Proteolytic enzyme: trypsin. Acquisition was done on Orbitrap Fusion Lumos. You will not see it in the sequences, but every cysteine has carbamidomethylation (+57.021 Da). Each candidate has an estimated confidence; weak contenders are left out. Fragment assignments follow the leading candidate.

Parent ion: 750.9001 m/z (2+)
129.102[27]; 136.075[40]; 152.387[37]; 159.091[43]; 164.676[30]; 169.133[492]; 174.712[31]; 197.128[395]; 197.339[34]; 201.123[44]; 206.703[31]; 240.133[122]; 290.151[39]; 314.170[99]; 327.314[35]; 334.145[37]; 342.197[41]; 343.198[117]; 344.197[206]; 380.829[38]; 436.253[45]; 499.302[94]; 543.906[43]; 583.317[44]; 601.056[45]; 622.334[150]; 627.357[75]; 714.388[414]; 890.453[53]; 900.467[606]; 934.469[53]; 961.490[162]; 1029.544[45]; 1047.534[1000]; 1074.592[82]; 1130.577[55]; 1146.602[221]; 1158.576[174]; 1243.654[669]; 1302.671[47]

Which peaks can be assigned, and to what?
159.09 is imm W | 169.13 is internal PV-CO | 197.13 is internal PV | 201.12 is internal SI | 240.13 is b3-H2O | 343.20 is y3 | 344.20 is internal PVF | 436.25 is b5-H2O | 499.30 is y4 | 583.32 is b6-H2O | 622.33 is y10^2 | 627.36 is y5 | 714.39 is y6 | 900.47 is y7 | 1047.53 is y8 | 1146.60 is y9 | 1243.65 is y10

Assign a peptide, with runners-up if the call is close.
GSIPVFWSQRPNL (prob. 99%)

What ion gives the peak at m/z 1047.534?
m/z 1047.534 is y8: the last 8 residues (FWSQRPNL), charge 1+.

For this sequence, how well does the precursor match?
By calculation the m/z is 750.9015, which means an error of -1.9 ppm.